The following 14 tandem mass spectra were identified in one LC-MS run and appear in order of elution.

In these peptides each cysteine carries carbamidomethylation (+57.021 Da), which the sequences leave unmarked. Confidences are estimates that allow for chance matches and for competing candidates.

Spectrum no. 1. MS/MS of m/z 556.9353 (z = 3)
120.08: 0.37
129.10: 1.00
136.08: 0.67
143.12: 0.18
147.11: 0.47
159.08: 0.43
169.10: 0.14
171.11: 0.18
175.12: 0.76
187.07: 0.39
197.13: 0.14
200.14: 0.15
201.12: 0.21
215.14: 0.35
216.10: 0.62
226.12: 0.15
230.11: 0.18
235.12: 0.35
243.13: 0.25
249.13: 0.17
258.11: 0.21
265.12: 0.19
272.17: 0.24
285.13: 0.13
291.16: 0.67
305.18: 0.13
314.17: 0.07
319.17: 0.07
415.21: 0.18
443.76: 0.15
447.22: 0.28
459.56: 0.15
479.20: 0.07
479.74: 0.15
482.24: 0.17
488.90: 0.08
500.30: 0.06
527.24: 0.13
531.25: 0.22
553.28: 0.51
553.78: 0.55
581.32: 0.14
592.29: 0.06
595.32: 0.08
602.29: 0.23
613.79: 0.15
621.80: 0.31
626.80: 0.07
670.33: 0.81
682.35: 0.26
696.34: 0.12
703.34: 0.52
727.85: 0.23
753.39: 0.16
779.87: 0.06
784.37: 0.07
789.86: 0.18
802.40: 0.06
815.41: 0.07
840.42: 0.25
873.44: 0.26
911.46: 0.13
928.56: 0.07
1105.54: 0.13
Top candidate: TNNPHFVYDSYRR
Conf.: secure
Next best: none
Modified residues: none
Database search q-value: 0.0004
Precursor neutral mass: 1667.784 Da
Residues the ladder does not order: V7-Y8, S10-R12
Annotated peaks:
m/z 120.08: imm F
m/z 136.08: imm Y
m/z 175.12: y1+
m/z 216.10: b2+
m/z 291.16: y4++
m/z 447.22: y10+++
m/z 479.74: y7++
m/z 553.28: y8++
m/z 553.78: y8++ isotope
m/z 581.32: y4+
m/z 621.80: y9++
m/z 670.33: y10++
m/z 696.34: y5+
m/z 784.37: y12++
m/z 1105.54: y8+

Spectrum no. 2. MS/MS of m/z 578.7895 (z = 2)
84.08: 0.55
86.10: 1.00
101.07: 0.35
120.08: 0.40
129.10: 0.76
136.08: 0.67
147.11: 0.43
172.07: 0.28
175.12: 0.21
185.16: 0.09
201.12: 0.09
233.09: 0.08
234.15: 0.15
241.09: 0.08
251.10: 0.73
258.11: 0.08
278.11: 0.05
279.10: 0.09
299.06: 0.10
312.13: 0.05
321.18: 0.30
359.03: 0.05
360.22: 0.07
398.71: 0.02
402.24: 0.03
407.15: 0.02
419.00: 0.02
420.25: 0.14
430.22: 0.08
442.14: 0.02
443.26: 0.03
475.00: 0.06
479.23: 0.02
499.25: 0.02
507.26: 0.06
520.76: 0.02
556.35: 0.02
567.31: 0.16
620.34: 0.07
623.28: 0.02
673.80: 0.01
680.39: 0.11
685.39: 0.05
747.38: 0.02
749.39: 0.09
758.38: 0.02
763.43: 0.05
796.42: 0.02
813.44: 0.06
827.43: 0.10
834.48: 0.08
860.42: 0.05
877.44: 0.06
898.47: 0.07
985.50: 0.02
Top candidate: NGSAM[+15.9949]LFVSSK
Conf.: secure
Next best: none
Modified residues: oxidation on M5
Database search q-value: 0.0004
Precursor neutral mass: 1155.564 Da
Residues the ladder does not order: N1-G2
Annotated peaks:
m/z 84.08: imm K-NH3
m/z 86.10: imm L/I
m/z 120.08: imm F
m/z 129.10: y1-H2O+
m/z 147.11: y1+
m/z 172.07: b2+
m/z 234.15: y2+
m/z 241.09: b3-H2O+
m/z 312.13: b4-H2O+
m/z 321.18: y3+
m/z 402.24: y4-H2O+
m/z 420.25: y4+
m/z 479.23: int. AM[+15.9949]LF
m/z 507.26: int. M[+15.9949]LFV
m/z 567.31: y5+
m/z 680.39: y6+
m/z 763.43: y7-CH4SO+
m/z 827.43: y7+
m/z 834.48: y8-CH4SO+
m/z 898.47: y8+
m/z 985.50: y9+

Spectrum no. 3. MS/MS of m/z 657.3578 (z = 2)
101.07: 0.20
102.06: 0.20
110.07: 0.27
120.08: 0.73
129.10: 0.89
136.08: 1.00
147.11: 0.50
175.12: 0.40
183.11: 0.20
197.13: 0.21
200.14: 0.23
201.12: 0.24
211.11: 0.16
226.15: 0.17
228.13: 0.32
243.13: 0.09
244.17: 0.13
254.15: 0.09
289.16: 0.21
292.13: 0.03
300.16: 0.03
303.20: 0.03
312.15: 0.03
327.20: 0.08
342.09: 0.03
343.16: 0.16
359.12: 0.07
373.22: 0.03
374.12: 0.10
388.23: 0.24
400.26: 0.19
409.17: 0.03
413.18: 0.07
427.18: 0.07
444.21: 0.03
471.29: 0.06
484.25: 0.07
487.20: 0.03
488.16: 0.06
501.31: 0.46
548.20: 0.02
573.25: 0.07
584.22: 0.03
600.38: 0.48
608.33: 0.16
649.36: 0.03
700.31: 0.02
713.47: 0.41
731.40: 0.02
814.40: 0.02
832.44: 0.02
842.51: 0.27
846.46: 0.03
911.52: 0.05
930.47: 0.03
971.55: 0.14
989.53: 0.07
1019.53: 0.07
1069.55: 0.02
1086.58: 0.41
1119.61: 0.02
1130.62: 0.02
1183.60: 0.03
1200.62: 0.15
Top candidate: INDEELVVINR
Conf.: secure
Next best: none
Modified residues: none
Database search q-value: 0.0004
Precursor neutral mass: 1312.701 Da
Residues the ladder does not order: V8-I9
Annotated peaks:
m/z 102.06: imm E
m/z 175.12: y1+
m/z 200.14: a2+
m/z 211.11: b2-NH3+
m/z 228.13: b2+
m/z 289.16: y2+
m/z 327.20: int. VIN
m/z 343.16: b3+
m/z 359.12: int. NDE
m/z 374.12: int. DEE
m/z 487.20: int. DEEL
m/z 488.16: int. NDEE
m/z 501.31: y4+
m/z 584.22: b5-NH3+
m/z 600.38: y5+
m/z 713.47: y6+
m/z 842.51: y7+
m/z 971.55: y8+
m/z 1069.55: y9-NH3+
m/z 1086.58: y9+
m/z 1183.60: y10-NH3+
m/z 1200.62: y10+

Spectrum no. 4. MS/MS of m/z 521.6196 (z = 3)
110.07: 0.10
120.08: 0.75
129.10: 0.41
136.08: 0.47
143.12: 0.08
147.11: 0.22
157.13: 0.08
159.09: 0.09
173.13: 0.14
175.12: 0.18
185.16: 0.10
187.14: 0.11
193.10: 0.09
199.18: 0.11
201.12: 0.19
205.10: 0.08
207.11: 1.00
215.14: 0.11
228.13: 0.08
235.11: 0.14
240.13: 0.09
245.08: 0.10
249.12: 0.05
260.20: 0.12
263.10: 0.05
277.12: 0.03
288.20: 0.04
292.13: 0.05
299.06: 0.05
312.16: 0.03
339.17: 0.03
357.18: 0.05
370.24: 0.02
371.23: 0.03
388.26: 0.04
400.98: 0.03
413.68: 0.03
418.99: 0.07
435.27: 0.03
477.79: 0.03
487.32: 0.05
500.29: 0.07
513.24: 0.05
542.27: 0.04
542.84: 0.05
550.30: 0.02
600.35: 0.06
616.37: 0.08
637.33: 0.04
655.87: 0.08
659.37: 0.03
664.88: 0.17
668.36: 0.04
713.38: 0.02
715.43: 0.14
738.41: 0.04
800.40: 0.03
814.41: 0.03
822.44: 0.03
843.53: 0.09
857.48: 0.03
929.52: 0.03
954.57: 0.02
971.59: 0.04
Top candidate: SFEDIQKVEVQLK
Conf.: secure
Next best: none
Modified residues: none
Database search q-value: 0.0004
Precursor neutral mass: 1561.837 Da
Residues the ladder does not order: none
Annotated peaks:
m/z 120.08: imm F
m/z 129.10: y1-H2O+
m/z 147.11: y1+
m/z 207.11: a2+
m/z 228.13: int. VQ
m/z 235.11: b2+
m/z 245.08: int. ED
m/z 249.12: int. FE-CO
m/z 260.20: y2+
m/z 277.12: int. FE
m/z 357.18: int. DIQ
m/z 370.24: y3-H2O+
m/z 371.23: y3-NH3+
m/z 388.26: y3+
m/z 477.79: y8-NH3++
m/z 487.32: y4+
m/z 542.84: y9++
m/z 600.35: y10++
m/z 616.37: y5+
m/z 655.87: y11-H2O++
m/z 664.88: y11++
m/z 715.43: y6+
m/z 738.41: y12++
m/z 843.53: y7+
m/z 954.57: y8-NH3+
m/z 971.59: y8+

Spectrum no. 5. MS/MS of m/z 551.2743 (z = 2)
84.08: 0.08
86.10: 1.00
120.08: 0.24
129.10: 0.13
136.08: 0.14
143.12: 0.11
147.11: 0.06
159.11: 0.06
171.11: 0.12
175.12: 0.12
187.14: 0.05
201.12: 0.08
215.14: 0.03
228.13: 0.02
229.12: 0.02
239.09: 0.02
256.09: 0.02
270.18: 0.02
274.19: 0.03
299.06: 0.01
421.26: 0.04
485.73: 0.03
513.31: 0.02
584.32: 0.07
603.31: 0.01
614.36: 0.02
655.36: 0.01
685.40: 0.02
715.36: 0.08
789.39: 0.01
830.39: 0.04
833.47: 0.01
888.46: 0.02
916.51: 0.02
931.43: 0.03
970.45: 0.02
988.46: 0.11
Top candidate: IGTDMYFVR
Conf.: secure
Next best: none
Modified residues: none
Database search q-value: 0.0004
Precursor neutral mass: 1100.534 Da
Residues the ladder does not order: none
Annotated peaks:
m/z 86.10: imm L/I
m/z 120.08: imm F
m/z 136.08: imm Y
m/z 143.12: a2+
m/z 171.11: b2+
m/z 175.12: y1+
m/z 274.19: y2+
m/z 421.26: y3+
m/z 485.73: y8-H2O++
m/z 584.32: y4+
m/z 715.36: y5+
m/z 830.39: y6+
m/z 931.43: y7+
m/z 970.45: y8-H2O+
m/z 988.46: y8+

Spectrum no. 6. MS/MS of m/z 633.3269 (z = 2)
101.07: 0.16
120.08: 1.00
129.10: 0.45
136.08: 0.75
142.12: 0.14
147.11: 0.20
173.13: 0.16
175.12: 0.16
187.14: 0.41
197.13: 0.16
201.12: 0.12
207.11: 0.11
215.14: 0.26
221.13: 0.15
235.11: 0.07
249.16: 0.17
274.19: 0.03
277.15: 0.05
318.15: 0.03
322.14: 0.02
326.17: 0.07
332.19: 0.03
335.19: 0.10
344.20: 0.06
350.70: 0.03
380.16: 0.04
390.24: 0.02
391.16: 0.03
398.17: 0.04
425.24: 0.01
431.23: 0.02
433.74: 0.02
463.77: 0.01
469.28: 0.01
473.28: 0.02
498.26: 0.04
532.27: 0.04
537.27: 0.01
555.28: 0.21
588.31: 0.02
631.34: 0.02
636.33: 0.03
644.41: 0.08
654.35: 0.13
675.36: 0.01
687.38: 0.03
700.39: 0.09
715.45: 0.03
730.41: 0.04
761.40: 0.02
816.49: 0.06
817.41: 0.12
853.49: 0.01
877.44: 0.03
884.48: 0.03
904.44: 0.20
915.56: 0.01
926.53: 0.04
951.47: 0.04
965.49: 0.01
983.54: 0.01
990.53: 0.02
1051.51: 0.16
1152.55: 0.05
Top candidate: LTFSYVGYTSK
Conf.: secure
Next best: none
Modified residues: none
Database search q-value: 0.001
Precursor neutral mass: 1264.639 Da
Residues the ladder does not order: T9-S10
Annotated peaks:
m/z 120.08: imm F
m/z 129.10: y1-H2O+
m/z 136.08: imm Y
m/z 147.11: y1+
m/z 187.14: a2+
m/z 197.13: b2-H2O+
m/z 207.11: int. FS-CO
m/z 215.14: b2+
m/z 235.11: int. FS
m/z 322.14: int. GYT
m/z 335.19: y3+
m/z 344.20: b3-H2O+
m/z 380.16: int. FSY-H2O
m/z 398.17: int. FSY
m/z 431.23: b4-H2O+
m/z 498.26: y4+
m/z 537.27: y5-H2O+
m/z 555.28: y5+
m/z 636.33: y6-H2O+
m/z 654.35: y6+
m/z 817.41: y7+
m/z 904.44: y8+
m/z 1051.51: y9+
m/z 1152.55: y10+

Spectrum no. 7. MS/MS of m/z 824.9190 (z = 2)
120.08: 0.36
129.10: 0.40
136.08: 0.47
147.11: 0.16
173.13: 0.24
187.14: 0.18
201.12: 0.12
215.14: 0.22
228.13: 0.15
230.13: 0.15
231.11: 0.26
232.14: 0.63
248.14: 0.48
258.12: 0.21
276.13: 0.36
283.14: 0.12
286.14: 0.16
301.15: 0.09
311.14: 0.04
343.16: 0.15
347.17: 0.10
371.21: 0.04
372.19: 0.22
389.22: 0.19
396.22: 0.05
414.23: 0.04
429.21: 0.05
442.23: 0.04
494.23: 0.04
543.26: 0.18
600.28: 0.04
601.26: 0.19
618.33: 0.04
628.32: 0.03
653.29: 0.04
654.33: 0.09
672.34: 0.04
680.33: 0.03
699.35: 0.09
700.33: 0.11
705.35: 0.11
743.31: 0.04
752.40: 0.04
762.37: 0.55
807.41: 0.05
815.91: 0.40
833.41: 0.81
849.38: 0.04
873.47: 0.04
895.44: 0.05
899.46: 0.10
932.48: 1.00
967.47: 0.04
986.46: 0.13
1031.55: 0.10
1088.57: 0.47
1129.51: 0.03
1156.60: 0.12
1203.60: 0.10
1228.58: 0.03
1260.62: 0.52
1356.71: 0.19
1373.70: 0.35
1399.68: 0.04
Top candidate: QFLGDGVVAGSGTIDGR
Conf.: secure
Next best: none
Modified residues: none
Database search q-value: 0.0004
Precursor neutral mass: 1647.823 Da
Residues the ladder does not order: Q1-F2, G12-I14, G16-R17
Annotated peaks:
m/z 120.08: imm F
m/z 187.14: int. TI-CO
m/z 215.14: int. TI
m/z 228.13: int. VAG
m/z 232.14: y2+
m/z 248.14: a2+
m/z 258.12: b2-H2O+
m/z 276.13: b2+
m/z 286.14: int. LGD
m/z 343.16: int. LGDG
m/z 347.17: y3+
m/z 371.21: b3-H2O+
m/z 372.19: b3-NH3+
m/z 389.22: b3+
m/z 429.21: b4-NH3+
m/z 543.26: b5-H2O+
m/z 600.28: b6-H2O+
m/z 601.26: b6-NH3+
m/z 618.33: y6+
m/z 699.35: b7-H2O+
m/z 700.33: b7-NH3+
m/z 705.35: y7+
m/z 762.37: y8+
m/z 815.91: precursor-H2O++
m/z 833.41: y9+
m/z 932.48: y10+
m/z 1031.55: y11+
m/z 1088.57: y12+
m/z 1203.60: y13+
m/z 1260.62: y14+
m/z 1373.70: y15+
m/z 1399.68: b15-H2O+

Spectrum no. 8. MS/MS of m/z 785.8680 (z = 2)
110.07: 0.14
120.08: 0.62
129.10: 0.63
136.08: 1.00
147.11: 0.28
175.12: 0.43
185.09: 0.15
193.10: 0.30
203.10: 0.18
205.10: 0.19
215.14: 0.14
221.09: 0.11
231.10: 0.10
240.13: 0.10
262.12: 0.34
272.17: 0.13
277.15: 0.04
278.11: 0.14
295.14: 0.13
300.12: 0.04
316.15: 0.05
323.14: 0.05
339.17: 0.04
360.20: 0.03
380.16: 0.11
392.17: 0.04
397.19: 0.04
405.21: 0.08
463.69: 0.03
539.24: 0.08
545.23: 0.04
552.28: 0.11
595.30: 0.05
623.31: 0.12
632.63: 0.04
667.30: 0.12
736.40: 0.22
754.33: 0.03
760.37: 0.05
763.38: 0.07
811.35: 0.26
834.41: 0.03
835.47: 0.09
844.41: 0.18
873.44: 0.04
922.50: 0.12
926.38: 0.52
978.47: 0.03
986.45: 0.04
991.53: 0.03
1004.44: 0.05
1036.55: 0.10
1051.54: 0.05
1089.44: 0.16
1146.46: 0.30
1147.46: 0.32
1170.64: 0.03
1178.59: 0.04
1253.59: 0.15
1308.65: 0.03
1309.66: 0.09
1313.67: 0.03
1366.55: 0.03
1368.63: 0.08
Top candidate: TTDSDESVLAFTER
Conf.: secure
Next best: none
Modified residues: none
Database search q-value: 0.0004
Precursor neutral mass: 1569.721 Da
Residues the ladder does not order: S4-D5, T12-E13
Annotated peaks:
m/z 120.08: imm F
m/z 175.12: y1+
m/z 185.09: b2-H2O+
m/z 203.10: b2+
m/z 300.12: b3-H2O+
m/z 316.15: int. ESV
m/z 405.21: y3+
m/z 552.28: y4+
m/z 623.31: y5+
m/z 736.40: y6+
m/z 835.47: y7+
m/z 922.50: y8+
m/z 1051.54: y9+
m/z 1253.59: y11+
m/z 1368.63: y12+

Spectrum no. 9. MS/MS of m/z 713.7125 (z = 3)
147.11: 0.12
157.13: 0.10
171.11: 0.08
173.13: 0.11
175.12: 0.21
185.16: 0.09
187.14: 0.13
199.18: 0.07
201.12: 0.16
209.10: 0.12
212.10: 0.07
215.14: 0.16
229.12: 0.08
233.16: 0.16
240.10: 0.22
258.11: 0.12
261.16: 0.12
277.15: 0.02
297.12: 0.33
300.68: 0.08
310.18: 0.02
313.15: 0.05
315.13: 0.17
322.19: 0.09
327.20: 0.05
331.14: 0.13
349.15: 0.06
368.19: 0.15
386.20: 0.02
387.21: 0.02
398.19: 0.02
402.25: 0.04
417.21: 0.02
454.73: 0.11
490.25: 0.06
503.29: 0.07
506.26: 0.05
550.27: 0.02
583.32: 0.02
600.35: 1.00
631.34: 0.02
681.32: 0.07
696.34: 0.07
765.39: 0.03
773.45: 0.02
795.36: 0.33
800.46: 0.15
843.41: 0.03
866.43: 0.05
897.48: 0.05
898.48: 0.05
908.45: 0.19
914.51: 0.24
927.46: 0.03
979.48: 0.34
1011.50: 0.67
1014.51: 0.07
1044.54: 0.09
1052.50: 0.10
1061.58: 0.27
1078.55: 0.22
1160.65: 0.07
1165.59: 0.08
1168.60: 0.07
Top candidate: AHLTEENLAVFNSLPTGVAR
Conf.: secure
Next best: none
Modified residues: none
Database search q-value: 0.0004
Precursor neutral mass: 2138.116 Da
Residues the ladder does not order: A1-H2, T4-E6, S13-L14, G17-A19
Annotated peaks:
m/z 171.11: int. AV
m/z 173.13: int. SL-CO
m/z 175.12: y1+
m/z 187.14: int. LT-CO
m/z 201.12: int. SL
m/z 209.10: b2+
m/z 215.14: int. LT
m/z 300.68: y6++
m/z 322.19: b3+
m/z 331.14: int. FNS-H2O
m/z 349.15: int. FNS
m/z 398.19: b7++
m/z 402.25: y4+
m/z 454.73: b8++
m/z 490.25: b9++
m/z 503.29: y5+
m/z 583.32: y6-NH3+
m/z 600.35: y6+
m/z 681.32: b6+
m/z 795.36: b7+
m/z 800.46: y8+
m/z 897.48: y9-NH3+
m/z 898.48: y9-NH3+ isotope
m/z 908.45: b8+
m/z 914.51: y9+
m/z 979.48: b9+
m/z 1044.54: y10-NH3+
m/z 1061.58: y10+
m/z 1078.55: b10+
m/z 1160.65: y11+

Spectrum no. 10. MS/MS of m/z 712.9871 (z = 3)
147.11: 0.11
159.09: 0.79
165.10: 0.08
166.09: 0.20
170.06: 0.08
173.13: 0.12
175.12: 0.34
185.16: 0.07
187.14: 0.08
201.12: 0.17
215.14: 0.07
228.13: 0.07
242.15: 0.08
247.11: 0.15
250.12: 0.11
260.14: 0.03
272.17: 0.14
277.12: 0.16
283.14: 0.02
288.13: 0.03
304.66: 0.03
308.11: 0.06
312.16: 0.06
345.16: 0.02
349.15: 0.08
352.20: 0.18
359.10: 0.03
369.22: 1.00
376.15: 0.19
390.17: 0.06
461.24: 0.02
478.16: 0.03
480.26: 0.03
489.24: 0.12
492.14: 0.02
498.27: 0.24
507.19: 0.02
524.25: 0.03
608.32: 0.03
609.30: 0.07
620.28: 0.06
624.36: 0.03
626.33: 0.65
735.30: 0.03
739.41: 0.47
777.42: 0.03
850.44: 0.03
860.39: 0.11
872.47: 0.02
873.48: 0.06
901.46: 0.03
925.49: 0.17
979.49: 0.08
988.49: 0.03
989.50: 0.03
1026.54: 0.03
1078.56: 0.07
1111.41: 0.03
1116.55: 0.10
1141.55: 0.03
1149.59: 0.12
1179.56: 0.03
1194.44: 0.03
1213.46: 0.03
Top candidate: VM[+15.9949]ELMDTCDTWIQEPPR
Conf.: secure
Next best: none
Modified residues: oxidation on M2
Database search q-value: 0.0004
Precursor neutral mass: 2135.939 Da
Residues the ladder does not order: V1-M2, T7-C8
Annotated peaks:
m/z 159.09: imm W
m/z 175.12: y1+
m/z 242.15: int. IQ
m/z 247.11: b2+
m/z 260.14: int. TW-CO
m/z 272.17: y2+
m/z 288.13: int. TW
m/z 304.66: y5-H2O++
m/z 312.16: b3-CH4SO+
m/z 352.20: y3-NH3+
m/z 369.22: y3+
m/z 376.15: b3+
m/z 390.17: int. M[+15.9949]EL
m/z 461.24: a4+
m/z 478.16: int. TCDT
m/z 480.26: y4-H2O+
m/z 489.24: b4+
m/z 492.14: int. DTCD
m/z 498.27: y4+
m/z 608.32: y5-H2O+
m/z 609.30: y5-NH3+
m/z 620.28: b5+
m/z 626.33: y5+
m/z 735.30: b6+
m/z 739.41: y6+
m/z 925.49: y7+
m/z 1026.54: y8+
m/z 1111.41: b9+
m/z 1141.55: y9+
m/z 1194.44: b10-H2O+

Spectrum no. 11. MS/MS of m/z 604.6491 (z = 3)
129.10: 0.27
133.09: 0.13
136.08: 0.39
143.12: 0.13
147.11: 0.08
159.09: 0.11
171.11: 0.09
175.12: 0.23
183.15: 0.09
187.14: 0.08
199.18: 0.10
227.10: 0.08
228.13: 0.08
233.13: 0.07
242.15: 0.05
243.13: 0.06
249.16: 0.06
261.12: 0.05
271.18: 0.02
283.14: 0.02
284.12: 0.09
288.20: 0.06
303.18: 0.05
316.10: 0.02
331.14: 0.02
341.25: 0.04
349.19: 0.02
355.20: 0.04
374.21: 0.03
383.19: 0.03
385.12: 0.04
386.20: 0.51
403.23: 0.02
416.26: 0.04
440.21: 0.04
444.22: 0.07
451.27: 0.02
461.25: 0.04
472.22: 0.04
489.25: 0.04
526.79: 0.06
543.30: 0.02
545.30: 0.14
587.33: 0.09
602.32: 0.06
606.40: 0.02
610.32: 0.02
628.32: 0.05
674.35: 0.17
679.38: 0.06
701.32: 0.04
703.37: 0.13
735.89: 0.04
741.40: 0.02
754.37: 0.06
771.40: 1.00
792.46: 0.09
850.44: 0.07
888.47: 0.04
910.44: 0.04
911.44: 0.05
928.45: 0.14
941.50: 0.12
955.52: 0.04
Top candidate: FGGNLPDAVGIPEEQLR
Conf.: secure
Next best: none
Modified residues: none
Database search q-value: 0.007
Precursor neutral mass: 1810.925 Da
Residues the ladder does not order: F1-L5, P6-D7, A8-V9
Annotated peaks:
m/z 143.12: int. AV-CO
m/z 171.11: int. AV
m/z 175.12: y1+
m/z 227.10: int. PE
m/z 228.13: int. NL
m/z 242.15: int. QL
m/z 271.18: y2-NH3+
m/z 284.12: int. PDA
m/z 288.20: y2+
m/z 383.19: int. PDAV
m/z 386.20: y6++
m/z 416.26: y3+
m/z 440.21: int. NLPD
m/z 461.25: a5+
m/z 472.22: b5-NH3+
m/z 489.25: b5+
m/z 545.30: y4+
m/z 674.35: y5+
m/z 701.32: b7+
m/z 754.37: y6-NH3+
m/z 771.40: y6+
m/z 910.44: b10-H2O+
m/z 928.45: b10+
m/z 941.50: y8+

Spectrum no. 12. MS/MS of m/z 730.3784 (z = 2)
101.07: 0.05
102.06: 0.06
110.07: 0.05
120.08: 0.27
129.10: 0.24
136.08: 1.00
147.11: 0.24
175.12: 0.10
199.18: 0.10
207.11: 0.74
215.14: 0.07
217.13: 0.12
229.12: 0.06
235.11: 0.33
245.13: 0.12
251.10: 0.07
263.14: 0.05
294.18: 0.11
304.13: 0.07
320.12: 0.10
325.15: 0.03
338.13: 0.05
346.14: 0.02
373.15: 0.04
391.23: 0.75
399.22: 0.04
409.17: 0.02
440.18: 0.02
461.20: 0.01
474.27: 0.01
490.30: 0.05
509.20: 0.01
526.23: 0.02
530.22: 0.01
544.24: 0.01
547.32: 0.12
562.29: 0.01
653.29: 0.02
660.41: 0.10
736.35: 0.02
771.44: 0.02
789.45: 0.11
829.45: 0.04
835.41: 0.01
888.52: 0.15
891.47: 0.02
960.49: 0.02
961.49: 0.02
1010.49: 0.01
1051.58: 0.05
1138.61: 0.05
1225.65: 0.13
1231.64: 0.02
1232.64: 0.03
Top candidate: AYSSYVELGVPFK
Conf.: secure
Next best: none
Modified residues: none
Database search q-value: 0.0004
Precursor neutral mass: 1458.742 Da
Residues the ladder does not order: A1-Y2
Annotated peaks:
m/z 102.06: imm E
m/z 120.08: imm F
m/z 129.10: y1-H2O+
m/z 136.08: imm Y
m/z 147.11: y1+
m/z 207.11: a2+
m/z 217.13: int. PF-CO
m/z 229.12: int. VE
m/z 235.11: b2+
m/z 245.13: int. PF
m/z 251.10: int. YS
m/z 263.14: int. YV
m/z 294.18: y2+
m/z 304.13: b3-H2O+
m/z 320.12: int. YSS-H2O
m/z 338.13: int. YSS
m/z 391.23: y3+
m/z 399.22: int. VELG
m/z 409.17: b4+
m/z 490.30: y4+
m/z 547.32: y5+
m/z 653.29: b6-H2O+
m/z 660.41: y6+
m/z 771.44: y7-H2O+
m/z 789.45: y7+
m/z 888.52: y8+
m/z 1051.58: y9+
m/z 1138.61: y10+
m/z 1225.65: y11+

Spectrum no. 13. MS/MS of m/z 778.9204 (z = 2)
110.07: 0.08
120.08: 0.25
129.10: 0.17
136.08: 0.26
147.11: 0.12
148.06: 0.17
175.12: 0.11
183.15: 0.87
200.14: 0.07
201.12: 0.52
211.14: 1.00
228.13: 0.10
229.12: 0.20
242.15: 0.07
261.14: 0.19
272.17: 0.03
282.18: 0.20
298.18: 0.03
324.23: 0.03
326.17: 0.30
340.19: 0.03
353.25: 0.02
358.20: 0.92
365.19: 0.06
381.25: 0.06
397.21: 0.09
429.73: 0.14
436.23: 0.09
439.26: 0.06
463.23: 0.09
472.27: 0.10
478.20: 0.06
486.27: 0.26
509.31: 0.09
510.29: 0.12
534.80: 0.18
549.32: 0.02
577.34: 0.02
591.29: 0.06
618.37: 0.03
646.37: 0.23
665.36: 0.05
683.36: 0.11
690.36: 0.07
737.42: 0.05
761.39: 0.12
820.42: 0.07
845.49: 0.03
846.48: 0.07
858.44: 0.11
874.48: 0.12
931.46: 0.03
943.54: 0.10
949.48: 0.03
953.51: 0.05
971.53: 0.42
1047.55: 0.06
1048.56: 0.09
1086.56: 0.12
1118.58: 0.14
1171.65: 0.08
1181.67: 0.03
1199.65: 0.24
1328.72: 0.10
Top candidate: DLPLAVQHPDIPLE
Conf.: secure
Next best: none
Modified residues: none
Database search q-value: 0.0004
Precursor neutral mass: 1555.826 Da
Residues the ladder does not order: D1-L2, V6-Q7
Annotated peaks:
m/z 110.07: imm H
m/z 148.06: y1+
m/z 183.15: int. LP-CO
m/z 200.14: int. VQ-CO
m/z 201.12: a2+
m/z 211.14: int. LP
m/z 228.13: int. VQ
m/z 229.12: b2+
m/z 261.14: y2+
m/z 282.18: int. PLA
m/z 298.18: a3+
m/z 324.23: int. LPL
m/z 326.17: b3+
m/z 340.19: y3-H2O+
m/z 358.20: y3+
m/z 365.19: int. VQH
m/z 381.25: int. PLAV
m/z 436.23: int. AVQH
m/z 439.26: b4+
m/z 463.23: int. HPDI
m/z 478.20: int. QHPD
m/z 486.27: b9++
m/z 509.31: int. PLAVQ
m/z 510.29: b5+
m/z 646.37: int. PLAVQH
m/z 683.36: y6+
m/z 737.42: b7+
m/z 820.42: y7+
m/z 846.48: a8+
m/z 874.48: b8+
m/z 931.46: y8-NH3+
m/z 943.54: a9+
m/z 953.51: b9-H2O+
m/z 971.53: b9+
m/z 1047.55: y9+
m/z 1086.56: b10+
m/z 1118.58: y10+
m/z 1171.65: a11+
m/z 1199.65: b11+
m/z 1328.72: y12+

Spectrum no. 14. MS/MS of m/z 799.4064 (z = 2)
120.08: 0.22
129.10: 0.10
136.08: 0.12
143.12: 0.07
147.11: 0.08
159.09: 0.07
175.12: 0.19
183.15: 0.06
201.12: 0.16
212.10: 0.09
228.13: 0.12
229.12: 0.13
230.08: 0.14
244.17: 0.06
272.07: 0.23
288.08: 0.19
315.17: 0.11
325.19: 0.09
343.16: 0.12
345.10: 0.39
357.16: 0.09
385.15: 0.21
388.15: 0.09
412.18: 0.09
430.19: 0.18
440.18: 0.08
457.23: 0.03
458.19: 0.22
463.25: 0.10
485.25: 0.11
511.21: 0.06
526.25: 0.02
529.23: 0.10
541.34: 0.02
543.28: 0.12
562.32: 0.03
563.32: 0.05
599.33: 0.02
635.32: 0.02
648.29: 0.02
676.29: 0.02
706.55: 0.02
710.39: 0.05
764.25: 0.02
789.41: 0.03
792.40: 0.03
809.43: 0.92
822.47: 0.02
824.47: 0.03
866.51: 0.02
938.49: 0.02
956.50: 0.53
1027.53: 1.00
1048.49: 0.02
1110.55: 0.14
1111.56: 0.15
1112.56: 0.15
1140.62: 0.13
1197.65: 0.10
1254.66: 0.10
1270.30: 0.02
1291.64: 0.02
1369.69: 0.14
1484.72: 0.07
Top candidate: IDDGGIAFPNIFYR
Conf.: secure
Next best: none
Modified residues: none
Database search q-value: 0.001
Precursor neutral mass: 1596.798 Da
Residues the ladder does not order: P9-I11, F12-Y13
Annotated peaks:
m/z 120.08: imm F
m/z 136.08: imm Y
m/z 175.12: y1+
m/z 201.12: a2+
m/z 212.10: int. PN
m/z 228.13: int. NI
m/z 229.12: b2+
m/z 230.08: int. DGG
m/z 288.08: int. DDG
m/z 325.19: int. PNI
m/z 343.16: int. DGGI
m/z 345.10: int. DDGG
m/z 430.19: a5+
m/z 440.18: b5-H2O+
m/z 458.19: b5+
m/z 485.25: y3+
m/z 635.32: int. PNIFY
m/z 792.40: y6-NH3+
m/z 809.43: y6+
m/z 956.50: y7+
m/z 1027.53: y8+
m/z 1140.62: y9+
m/z 1197.65: y10+
m/z 1254.66: y11+
m/z 1369.69: y12+
m/z 1484.72: y13+

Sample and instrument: Protein cleavage by trypsin. Acquired on Q Exactive HF.